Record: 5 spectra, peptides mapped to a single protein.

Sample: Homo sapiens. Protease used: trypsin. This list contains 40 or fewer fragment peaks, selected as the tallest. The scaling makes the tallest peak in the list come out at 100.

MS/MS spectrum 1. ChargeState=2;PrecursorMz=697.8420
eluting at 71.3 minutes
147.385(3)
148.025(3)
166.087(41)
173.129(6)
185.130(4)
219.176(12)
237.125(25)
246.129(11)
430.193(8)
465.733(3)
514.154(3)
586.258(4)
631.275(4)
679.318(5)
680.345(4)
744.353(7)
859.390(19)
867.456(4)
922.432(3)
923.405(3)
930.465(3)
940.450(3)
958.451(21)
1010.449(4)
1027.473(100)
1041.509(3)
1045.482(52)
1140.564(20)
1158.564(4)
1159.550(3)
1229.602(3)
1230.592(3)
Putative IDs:
  C(cam)LGYHLDVSLAF, probability 99%
Ion assignments:
mz,ion
166.087,y1
185.130,int LA
237.125,y2
246.129,a2
430.193,b7++
631.275,b5
744.353,b6
859.390,b7
940.450,b8-H2O
958.451,b8
1027.473,b9-H2O
1045.482,b9
1140.564,b10-H2O
1158.564,b10
1229.602,b11

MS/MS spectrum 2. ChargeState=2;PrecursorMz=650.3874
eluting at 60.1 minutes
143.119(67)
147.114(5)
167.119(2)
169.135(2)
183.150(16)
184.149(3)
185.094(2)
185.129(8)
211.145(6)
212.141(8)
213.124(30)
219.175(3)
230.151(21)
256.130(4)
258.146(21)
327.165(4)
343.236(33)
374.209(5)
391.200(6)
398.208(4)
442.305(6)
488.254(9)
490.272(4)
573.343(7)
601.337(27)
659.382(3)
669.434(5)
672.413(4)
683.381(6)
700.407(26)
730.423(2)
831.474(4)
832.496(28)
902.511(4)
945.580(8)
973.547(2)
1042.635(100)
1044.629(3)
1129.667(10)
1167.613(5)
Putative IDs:
  (cam)-LSPIYNLVPVK, probability 85%
  another sequence or form, probability 15%
Ion assignments:
mz,ion
143.119,a1
147.114,y1
183.150,int PI-CO
185.094,int SP
211.145,int PI
230.151,a2
258.146,b2
343.236,y3
374.209,int PIY
391.200,int IYN
442.305,y4
488.254,int PIYN
490.272,int YNLV
601.337,int PIYNL
669.434,y6
700.407,int PIYNLV
832.496,y7
945.580,y8
1042.635,y9
1129.667,y10

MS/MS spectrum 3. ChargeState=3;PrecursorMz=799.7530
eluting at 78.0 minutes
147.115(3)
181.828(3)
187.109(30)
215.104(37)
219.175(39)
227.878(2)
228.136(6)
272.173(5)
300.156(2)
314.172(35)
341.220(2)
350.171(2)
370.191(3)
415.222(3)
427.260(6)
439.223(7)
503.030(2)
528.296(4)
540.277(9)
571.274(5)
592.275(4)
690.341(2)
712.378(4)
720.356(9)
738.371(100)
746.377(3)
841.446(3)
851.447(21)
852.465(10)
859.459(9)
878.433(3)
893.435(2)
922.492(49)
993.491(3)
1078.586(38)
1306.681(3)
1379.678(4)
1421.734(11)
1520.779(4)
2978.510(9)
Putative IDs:
  DVVLTTTFVDDIK(fo)ALPTTYEK, probability 90%
Ion assignments:
mz,ion
147.115,y1
187.109,a2
215.104,b2
228.136,int K(fo)A
300.156,int PTT
314.172,b3
341.220,int IK(fo)A
350.171,int TTF
427.260,b4
439.223,y3
528.296,b5
540.277,y4
712.378,b7-H2O
720.356,y6-H2O
738.371,y6
851.447,y7
859.459,b8-H2O
922.492,y8
1078.586,y9
1306.681,y11
1421.734,y12
1520.779,y13

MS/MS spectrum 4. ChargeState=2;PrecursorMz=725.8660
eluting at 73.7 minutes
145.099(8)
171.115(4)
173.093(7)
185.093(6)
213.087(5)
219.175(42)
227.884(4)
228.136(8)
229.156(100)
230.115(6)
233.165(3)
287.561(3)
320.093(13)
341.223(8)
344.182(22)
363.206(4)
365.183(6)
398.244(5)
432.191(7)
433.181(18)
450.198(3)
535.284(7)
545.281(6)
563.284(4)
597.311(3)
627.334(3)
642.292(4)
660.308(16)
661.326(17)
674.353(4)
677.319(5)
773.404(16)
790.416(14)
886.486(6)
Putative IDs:
  TAGYGINILGM(ox)DPL, probability 99%
Ion assignments:
mz,ion
145.099,a2
171.115,int GI
173.093,b2
185.093,int DP-CO
213.087,int DP
228.136,int IN
229.156,y2
230.115,b3
320.093,int GM(ox)D
341.223,int INI
344.182,y3
398.244,int GINI
432.191,b5-H2O
433.181,int LGM(ox)D
450.198,b5
545.281,b6-H2O
563.284,b6
660.308,b7-NH3
661.326,y6
677.319,b7
790.416,b8

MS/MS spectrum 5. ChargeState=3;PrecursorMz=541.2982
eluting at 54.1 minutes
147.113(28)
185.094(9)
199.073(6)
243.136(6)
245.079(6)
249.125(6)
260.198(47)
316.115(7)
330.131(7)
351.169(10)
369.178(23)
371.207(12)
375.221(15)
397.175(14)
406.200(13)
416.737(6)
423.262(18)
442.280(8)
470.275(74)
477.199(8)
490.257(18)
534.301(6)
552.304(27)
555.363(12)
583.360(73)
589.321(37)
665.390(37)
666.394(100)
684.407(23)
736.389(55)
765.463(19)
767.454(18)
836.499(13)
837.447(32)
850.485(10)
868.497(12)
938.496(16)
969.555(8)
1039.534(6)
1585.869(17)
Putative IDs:
  RDVVLTTTFVDDIK, probability 99%
Ion assignments:
mz,ion
147.113,y1
249.125,int TF
260.198,y2
330.131,int VDD
371.207,b3
375.221,y3
442.280,a4
470.275,b4
477.199,int FVDD
490.257,y4
555.363,a5
583.360,b5
589.321,y5
666.394,b6-H2O
684.407,b6
736.389,y6
767.454,b7-H2O
837.447,y7
868.497,b8-H2O
938.496,y8
1039.534,y9

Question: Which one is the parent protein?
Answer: Complement component C9 (C9, P02748).

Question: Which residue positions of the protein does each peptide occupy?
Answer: TAGYGINILGMDPL (155-168), RDVVLTTTFVDDIK (311-324), DVVLTTTFVDDIKALPTTYEK (312-332), CLGYHLDVSLAF (380-391), LSPIYNLVPVK (473-483).

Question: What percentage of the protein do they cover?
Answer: Coverage = 59/559 residues = 11%.